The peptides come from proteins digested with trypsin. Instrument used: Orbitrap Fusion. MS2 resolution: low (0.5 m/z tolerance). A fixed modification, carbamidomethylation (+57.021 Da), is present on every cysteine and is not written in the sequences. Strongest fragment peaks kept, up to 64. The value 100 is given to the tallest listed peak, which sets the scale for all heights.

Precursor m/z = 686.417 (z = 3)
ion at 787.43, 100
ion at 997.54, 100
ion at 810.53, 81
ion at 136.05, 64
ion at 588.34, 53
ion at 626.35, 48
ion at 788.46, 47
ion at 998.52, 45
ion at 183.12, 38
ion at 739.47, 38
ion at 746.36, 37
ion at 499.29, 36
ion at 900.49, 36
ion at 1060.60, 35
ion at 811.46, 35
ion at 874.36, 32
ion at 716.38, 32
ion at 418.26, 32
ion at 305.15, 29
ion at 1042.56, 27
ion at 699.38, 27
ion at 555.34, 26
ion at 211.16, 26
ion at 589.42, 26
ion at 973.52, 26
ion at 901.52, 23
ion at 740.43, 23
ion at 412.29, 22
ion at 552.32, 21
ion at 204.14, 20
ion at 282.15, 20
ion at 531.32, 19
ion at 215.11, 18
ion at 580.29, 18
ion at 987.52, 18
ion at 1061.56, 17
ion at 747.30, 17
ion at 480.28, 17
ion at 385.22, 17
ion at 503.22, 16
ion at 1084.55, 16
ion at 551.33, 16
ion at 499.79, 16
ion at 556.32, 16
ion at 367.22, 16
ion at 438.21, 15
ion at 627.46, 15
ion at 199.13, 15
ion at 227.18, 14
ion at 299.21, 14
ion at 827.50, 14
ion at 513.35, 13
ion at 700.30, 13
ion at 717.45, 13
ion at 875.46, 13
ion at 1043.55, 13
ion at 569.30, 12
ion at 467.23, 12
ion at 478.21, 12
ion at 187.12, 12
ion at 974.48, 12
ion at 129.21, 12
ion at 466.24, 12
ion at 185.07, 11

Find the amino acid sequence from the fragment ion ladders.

The 3+ precursor ion, m/z 686.417, has neutral mass 2056.229 Da.

The y series is read from the C-terminus and starts from water plus a proton (19.018):
y2 204.14: +185.12 = a gap that could be A + N, or G + K/Q
y3 305.15: +101.01 = T
y4 418.26: +113.11 = L/I
y5 531.32: +113.06 = L/I
y6 588.34: +57.02 = G
y7 716.38: +128.04 = K/Q
y8 787.43: +71.05 = A
y9 900.49: +113.06 = L/I
y10 997.54: +97.05 = P
y11 1084.55: +87.01 = S
Last y ion to whole peptide (MH+): 972.69 = residues left unassigned

b series | from N-terminus | start H+ (1.007):
b? 299.21: +298.20 = residues left unassigned
b? 412.29: +113.08 = L/I
b? 626.35: +214.06 = a gap that could be D + V, or L/I + T
b? 739.47: +113.12 = L/I
b? 810.53: +71.06 = A
b? 973.52: +162.99 = Y
b? 1060.60: +87.08 = S

Result: [298.20]L[214.06]LAYSPLA(K/Q)GLLT[185.12], incomplete where a mass is shown. I and L are not distinguished.

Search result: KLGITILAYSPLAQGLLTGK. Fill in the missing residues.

298.20 = KLG (calculated 298.200)
214.06 = TI (calculated 214.132)
185.12 = GK (calculated 185.116)
Calculated mass 2056.230 Da; observed 2056.229 Da.

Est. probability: 99%
Ion assignments: 136.05 Y immonium, 187.12 y2-NH3, 204.14 y2, 282.15 b3-NH3, 299.21 b3, 305.15 y3, 412.29 b4, 418.26 y4, 499.29 y10++, 513.35 b5 or y5-H2O, 531.32 y5, 588.34 y6, 589.42 y6 M+1, 626.35 b6, 627.46 b6 M+1, 699.38 y7-NH3, 700.30 y7-NH3 M+1, 716.38 y7, 717.45 y7 M+1, 739.47 b7, 740.43 b7 M+1, 787.43 y8, 788.46 y8 M+1, 810.53 b8, 811.46 b8 M+1, 900.49 y9, 901.52 y9 M+1, 973.52 b9, 974.48 b9 M+1, 997.54 y10, 998.52 y10 M+1, 1042.56 b10-H2O, 1043.55 b10-H2O M+1, 1060.60 b10, 1061.56 b10 M+1, 1084.55 y11